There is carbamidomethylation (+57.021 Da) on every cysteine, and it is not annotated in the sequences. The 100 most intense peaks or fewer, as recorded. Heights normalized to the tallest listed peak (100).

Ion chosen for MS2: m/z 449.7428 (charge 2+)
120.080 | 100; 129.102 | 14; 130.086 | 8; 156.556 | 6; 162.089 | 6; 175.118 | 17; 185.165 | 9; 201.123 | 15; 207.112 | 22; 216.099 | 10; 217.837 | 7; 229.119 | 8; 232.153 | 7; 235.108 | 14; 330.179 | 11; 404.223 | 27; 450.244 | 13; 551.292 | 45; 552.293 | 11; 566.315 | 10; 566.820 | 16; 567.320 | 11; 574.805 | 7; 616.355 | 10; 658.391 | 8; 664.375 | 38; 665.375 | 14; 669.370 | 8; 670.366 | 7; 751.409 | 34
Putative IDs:
#1 FSLFTGAR 0.98
PTMs: none | Chemical formula: C42H63N11O11 | Calculated mass: 897.4709 Da | Error: +0.2 ppm | Explained intensity: 68% | Bond coverage: 5 of 7 | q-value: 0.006 | Source protein: Signal transducer and activator of transcription 1 (sta-1, Q9NAD6) | Organism: Caenorhabditis elegans | Neutral mass: 897.471 Da
Annotation: {"175.118": "y1", "404.223": "y4", "551.292": "y5", "664.375": "y6", "751.409": "y7", "235.108": "b2", "330.179": "b3-H2O", "207.112": "a2", "201.123": "internal SL", "120.080": "Imm-F", "552.293": "y5 isotope", "665.375": "y6 isotope"}

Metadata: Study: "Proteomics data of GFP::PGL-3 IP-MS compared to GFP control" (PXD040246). Source species: Caenorhabditis elegans. Sample details: material: embryos; treatment: heat stress (26 °C); extract: GFP-Trap immunoprecipitation. Digest: trypsin. Peptides were fragmented with HCD and the spectra were recorded on Orbitrap Exploris 480.